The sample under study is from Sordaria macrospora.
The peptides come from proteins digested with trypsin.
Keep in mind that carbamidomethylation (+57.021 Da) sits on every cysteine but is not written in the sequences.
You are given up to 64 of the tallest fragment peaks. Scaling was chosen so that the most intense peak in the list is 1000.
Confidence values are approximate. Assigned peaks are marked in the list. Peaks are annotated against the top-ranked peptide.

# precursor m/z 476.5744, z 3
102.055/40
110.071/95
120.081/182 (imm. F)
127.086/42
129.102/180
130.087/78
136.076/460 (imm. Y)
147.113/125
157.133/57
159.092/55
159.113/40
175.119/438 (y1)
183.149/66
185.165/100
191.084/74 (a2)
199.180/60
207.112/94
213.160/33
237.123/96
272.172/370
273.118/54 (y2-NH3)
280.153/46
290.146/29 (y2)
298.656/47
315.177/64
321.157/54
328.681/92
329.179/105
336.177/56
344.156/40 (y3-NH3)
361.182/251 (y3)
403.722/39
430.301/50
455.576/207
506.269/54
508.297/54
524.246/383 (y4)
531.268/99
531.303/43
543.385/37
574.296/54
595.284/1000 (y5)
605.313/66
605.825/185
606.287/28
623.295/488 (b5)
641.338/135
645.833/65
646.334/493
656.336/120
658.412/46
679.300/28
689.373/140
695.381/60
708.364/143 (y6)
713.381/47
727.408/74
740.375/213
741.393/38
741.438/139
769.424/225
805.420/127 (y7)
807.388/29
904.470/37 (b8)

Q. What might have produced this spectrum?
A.
- M[Oxidation]ATRFPIAYADR (high)

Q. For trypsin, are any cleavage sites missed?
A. Uncut after R4; total 1.

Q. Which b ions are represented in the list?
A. b5 and b8.